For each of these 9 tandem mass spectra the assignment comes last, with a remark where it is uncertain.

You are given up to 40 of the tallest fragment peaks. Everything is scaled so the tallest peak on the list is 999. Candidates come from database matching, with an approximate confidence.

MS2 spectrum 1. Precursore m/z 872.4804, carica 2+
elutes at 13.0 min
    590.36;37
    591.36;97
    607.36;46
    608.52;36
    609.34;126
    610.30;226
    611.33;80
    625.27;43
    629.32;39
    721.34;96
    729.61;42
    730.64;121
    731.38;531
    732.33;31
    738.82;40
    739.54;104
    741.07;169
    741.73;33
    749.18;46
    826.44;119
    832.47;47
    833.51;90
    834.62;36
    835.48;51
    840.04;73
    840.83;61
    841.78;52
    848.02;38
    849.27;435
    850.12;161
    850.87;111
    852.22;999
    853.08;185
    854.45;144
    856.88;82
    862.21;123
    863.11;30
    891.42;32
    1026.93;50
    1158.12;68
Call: no reliable match

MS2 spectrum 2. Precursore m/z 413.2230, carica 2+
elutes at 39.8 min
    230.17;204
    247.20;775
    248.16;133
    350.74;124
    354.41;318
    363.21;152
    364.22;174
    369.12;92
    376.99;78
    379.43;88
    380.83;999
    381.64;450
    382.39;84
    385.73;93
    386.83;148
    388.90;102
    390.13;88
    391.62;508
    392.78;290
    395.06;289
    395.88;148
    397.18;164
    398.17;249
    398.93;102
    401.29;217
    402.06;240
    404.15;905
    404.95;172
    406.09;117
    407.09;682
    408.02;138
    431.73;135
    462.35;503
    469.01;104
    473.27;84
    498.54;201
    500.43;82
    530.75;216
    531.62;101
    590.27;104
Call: none found

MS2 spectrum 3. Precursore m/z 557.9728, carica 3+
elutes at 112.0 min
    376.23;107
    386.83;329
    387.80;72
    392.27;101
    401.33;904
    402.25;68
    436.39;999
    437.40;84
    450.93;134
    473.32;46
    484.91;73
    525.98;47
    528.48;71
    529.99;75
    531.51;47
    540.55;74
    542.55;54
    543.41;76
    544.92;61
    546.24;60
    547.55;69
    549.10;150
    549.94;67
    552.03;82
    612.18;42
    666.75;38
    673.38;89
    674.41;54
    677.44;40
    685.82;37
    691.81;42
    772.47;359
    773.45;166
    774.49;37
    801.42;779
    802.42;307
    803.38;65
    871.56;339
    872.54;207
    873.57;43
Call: none found

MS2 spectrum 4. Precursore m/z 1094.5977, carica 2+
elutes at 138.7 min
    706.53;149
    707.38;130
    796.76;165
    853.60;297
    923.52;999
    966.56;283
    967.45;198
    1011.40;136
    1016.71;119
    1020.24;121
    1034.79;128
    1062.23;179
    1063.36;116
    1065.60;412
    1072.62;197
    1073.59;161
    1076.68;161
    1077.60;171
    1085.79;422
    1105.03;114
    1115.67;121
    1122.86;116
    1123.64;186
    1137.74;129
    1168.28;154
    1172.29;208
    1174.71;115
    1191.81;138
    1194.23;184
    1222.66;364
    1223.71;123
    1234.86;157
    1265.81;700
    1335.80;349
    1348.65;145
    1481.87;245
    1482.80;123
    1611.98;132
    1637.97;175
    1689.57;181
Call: no confident match

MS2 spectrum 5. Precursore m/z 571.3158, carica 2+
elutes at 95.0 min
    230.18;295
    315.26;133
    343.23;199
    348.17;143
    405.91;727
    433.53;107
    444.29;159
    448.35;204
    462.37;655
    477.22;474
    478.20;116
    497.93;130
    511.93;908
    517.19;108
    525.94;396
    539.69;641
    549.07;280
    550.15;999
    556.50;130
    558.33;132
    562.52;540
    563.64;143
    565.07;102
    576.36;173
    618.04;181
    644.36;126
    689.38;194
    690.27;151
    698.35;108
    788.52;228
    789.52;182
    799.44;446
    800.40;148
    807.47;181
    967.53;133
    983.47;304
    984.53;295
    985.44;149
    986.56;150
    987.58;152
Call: (tmt)-LTISYC(cam)R (75%)
Assigned peaks: 315.26 -> a1 | 343.23 -> b1 | 444.29 -> b2 | 562.52 -> parent-H2O^2 | 644.36 -> b4 | 698.35 -> y5 | 799.44 -> y6 | 800.40 -> y6+i | 807.47 -> b5 | 967.53 -> b6

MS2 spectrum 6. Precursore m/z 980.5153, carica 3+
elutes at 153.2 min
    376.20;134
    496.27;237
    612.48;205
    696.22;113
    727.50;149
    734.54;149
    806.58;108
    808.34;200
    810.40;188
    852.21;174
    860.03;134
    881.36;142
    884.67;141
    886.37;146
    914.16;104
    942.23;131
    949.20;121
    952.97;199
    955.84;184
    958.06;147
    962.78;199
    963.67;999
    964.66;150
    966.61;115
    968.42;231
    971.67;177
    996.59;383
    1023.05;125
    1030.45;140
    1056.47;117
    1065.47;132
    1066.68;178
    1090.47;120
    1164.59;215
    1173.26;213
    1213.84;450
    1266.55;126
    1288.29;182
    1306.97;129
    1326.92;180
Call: no confident match

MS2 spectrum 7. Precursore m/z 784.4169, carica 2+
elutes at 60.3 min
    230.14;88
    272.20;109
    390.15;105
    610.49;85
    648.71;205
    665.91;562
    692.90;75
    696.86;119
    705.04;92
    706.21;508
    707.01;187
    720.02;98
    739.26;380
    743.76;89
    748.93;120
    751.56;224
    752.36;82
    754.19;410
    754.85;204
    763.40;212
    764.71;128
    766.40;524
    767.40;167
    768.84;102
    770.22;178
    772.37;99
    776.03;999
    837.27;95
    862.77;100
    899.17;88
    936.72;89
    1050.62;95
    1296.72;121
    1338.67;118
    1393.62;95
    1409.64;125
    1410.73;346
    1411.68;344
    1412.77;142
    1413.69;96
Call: (tmt)-C(cam)QNC(cam)FK(tmt)PR (80%)
Assigned peaks: 272.20 -> y2 | 390.15 -> b1 | 936.72 -> y5 | 1050.62 -> y6 | 1296.72 -> b6 | 1393.62 -> b7

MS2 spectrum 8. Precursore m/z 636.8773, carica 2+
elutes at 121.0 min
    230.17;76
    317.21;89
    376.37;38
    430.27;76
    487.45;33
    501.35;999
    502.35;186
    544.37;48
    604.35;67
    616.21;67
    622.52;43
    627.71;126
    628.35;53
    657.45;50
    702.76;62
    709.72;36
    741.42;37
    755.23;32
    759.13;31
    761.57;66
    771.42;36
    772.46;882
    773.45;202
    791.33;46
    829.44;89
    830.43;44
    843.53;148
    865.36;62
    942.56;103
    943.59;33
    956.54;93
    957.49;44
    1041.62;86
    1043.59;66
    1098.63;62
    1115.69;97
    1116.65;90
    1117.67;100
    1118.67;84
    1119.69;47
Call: no confident match

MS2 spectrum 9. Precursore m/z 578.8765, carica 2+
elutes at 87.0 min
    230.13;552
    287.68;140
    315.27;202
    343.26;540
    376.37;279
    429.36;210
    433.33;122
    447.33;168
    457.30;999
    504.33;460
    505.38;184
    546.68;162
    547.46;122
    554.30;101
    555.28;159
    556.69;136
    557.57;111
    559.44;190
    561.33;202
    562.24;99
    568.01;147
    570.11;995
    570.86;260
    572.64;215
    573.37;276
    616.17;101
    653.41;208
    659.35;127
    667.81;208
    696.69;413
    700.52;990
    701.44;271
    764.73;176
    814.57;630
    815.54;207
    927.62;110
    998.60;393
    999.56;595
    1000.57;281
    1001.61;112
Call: (tmt)-LNPVGAK(tmt) (85%)
Error: +0.3 ppm
Source protein: GrpE protein homolog 1, mitochondrial (GRPEL1, Q9HAV7)
Assigned peaks: 315.27 -> a1 | 343.26 -> b1 | 376.37 -> y1 | 429.36 -> a2 or y2-H2O | 447.33 -> y2 | 457.30 -> b2 | 504.33 -> y3 | 505.38 -> y3+i | 554.30 -> b3 | 570.11 -> parent-H2O^2 | 653.41 -> b4 | 700.52 -> y5 | 701.44 -> y5+i | 814.57 -> y6 | 815.54 -> y6+i

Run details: The sample analysed here came from Homo sapiens. Protease used: trypsin. Instrument: Orbitrap Fusion (fragmentation by CID). Fragment masses are of low resolution, good to about 0.5 m/z.